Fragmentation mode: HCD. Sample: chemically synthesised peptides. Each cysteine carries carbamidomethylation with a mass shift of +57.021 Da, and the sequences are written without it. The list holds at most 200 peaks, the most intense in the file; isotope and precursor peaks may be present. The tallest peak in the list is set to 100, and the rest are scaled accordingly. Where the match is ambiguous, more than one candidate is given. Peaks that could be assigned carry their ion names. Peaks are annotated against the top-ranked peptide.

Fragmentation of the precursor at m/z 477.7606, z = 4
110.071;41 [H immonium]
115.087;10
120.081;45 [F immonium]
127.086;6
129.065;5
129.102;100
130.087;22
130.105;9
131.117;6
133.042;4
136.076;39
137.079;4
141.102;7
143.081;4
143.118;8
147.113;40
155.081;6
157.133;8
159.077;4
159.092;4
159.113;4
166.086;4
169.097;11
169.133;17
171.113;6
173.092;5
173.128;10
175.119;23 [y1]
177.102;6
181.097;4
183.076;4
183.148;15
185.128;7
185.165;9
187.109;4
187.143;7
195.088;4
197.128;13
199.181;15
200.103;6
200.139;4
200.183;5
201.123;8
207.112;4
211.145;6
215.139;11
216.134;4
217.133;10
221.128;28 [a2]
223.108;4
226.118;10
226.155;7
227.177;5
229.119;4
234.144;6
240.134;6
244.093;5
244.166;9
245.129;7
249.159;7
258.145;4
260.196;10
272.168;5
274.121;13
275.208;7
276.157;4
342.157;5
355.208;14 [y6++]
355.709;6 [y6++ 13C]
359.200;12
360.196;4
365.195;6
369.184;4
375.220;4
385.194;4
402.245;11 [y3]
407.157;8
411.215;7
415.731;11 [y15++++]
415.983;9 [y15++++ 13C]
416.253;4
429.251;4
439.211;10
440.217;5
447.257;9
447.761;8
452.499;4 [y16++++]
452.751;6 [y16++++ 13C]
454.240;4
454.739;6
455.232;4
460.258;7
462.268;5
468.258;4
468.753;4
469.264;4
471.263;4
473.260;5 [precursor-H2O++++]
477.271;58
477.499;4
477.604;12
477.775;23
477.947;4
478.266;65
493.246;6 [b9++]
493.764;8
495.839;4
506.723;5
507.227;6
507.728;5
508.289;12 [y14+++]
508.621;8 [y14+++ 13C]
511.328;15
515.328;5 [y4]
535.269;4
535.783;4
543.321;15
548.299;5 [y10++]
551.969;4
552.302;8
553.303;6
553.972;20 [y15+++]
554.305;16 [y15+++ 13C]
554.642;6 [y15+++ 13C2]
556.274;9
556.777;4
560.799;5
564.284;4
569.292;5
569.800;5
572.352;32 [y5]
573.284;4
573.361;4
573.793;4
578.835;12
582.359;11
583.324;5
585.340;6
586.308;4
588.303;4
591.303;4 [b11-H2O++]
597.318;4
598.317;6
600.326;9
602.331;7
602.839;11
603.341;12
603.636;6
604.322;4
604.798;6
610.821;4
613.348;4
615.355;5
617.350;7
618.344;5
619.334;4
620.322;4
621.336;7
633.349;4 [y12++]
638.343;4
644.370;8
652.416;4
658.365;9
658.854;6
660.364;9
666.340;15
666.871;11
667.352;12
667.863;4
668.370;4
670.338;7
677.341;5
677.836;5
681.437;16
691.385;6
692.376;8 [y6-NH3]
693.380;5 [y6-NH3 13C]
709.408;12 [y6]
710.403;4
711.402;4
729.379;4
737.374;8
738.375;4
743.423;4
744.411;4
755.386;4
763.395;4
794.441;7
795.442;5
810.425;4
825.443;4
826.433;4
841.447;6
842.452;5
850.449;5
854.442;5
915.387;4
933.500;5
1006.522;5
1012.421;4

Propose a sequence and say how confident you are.
TFHTRIGGDLTHGIINR (99%)